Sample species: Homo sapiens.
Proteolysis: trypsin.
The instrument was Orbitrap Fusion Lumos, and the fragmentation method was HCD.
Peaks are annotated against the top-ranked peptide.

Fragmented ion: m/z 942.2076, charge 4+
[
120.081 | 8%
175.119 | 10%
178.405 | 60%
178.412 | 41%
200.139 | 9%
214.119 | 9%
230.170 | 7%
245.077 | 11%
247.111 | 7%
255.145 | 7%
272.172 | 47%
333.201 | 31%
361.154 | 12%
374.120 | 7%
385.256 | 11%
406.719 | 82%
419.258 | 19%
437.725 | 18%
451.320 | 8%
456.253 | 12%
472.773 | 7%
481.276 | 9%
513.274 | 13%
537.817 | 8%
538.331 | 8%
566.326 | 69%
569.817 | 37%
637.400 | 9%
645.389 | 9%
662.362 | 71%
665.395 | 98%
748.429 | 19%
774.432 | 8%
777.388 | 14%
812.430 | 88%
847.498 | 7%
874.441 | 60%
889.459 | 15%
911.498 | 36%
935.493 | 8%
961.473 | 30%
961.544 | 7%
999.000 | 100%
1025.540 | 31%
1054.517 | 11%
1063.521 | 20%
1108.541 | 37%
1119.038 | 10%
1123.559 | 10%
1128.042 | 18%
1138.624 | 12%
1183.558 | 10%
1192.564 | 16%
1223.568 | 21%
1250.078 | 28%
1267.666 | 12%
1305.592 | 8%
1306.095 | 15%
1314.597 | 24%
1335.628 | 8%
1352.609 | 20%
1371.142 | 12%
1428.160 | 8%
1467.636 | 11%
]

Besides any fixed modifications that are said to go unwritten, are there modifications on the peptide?
Yes, a TMTpro tag on the N-terminus, oxidation on M4 and a TMTpro tag on K14.

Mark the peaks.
[(999.000, "y15++"), (665.395, "b3+"), (812.430, "b4+"), (662.362, "y6+"), (566.326, "b2+"), (874.441, "y8+"), (272.172, "y2+"), (1108.541, "y10+"), (911.498, "b5+"), (1025.540, "b6+"), (961.473, "y9+"), (1250.078, "y19++"), (1314.597, "y20++"), (1223.568, "y11+"), (1063.521, "y16++"), (1352.609, "y12+"), (419.258, "b1+"), (748.429, "b4-CH4SO+"), (1128.042, "y17++"), (437.725, "y8++"), (1192.564, "y18++"), (1306.095, "y20-NH3++"), (889.459, "PK(+304.21)DED internal"), (777.388, "y7+"), (1138.624, "b7+"), (1267.666, "b8+"), (1371.142, "y21++"), (361.154, "M(+15.99)VN internal"), (385.256, "y3+"), (1054.517, "y16-H2O++"), (245.077, "ED internal"), (1467.636, "y13+"), (1183.558, "y18-H2O++"), (1119.038, "y17-H2O++"), (175.119, "y1+"), (645.389, "PK(+304.21)D internal"), (214.119, "VN internal"), (637.400, "a3+"), (774.432, "EPK(+304.21)D internal"), (1428.160, "y22++"), (538.331, "a2+"), (1305.592, "y20-H2O++"), (120.081, "immonium F"), (247.111, "VM(+15.99) internal"), (961.544, "b6-CH4SO+"), (374.120, "EDE internal"), (255.145, "y2-NH3+"), (847.498, "b5-CH4SO+")]

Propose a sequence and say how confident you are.
(+304.21)-NFVM(+15.99)VNLEDEEEPK(+304.21)DEDFSPDGGYIPR 99%

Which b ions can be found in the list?
b1, b2, b3, b4, b5, b6, b7 and b8.

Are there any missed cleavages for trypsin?
Yes, 1: after K14.

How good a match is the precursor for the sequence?
m/z (calc) = 942.2076; error = 0.0 ppm.